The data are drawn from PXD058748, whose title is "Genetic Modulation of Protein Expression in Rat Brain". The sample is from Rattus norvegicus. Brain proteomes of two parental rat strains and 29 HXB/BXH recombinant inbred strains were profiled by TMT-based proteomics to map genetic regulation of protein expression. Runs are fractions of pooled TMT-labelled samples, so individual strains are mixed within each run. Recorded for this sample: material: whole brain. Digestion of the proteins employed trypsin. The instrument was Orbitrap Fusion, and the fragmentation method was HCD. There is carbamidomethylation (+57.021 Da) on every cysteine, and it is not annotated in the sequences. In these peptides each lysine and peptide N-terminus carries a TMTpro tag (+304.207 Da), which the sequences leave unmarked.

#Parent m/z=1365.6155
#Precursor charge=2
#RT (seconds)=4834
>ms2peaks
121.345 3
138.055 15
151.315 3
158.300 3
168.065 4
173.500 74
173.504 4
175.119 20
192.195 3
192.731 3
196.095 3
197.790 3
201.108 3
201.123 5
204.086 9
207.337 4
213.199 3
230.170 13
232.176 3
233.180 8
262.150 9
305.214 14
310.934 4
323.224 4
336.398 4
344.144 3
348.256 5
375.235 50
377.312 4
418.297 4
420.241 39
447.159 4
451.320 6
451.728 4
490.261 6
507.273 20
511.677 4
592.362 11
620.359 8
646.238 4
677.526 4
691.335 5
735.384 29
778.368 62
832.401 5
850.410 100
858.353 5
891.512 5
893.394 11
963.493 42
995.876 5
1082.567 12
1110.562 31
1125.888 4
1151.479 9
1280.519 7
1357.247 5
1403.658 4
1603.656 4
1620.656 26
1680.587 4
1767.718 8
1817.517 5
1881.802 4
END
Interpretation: DSLDDLFPNEEEEDSSNDLSR (99%)
Explained intensity: 67% | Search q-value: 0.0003 | Source protein: Kinesin light chain 4 (Klc4, Q5PQM2) | Order taken from the database: P8-E10, S16-N17
Interpreted peaks:
mz,ion
175.12,y1
262.15,y2
375.24,y3
490.26,y4
691.34,y6
778.37,y7
893.39,y8
1151.48,y10
1280.52,y11
1620.66,y14
1767.72,y15
420.24,b1
507.27,b2
620.36,b3
735.38,b4
850.41,b5
963.49,b6
1110.56,b7
832.40,b5-18
592.36,a3
1082.57,a7
201.12,int. SL
344.14,int. LDD
305.21,whole tag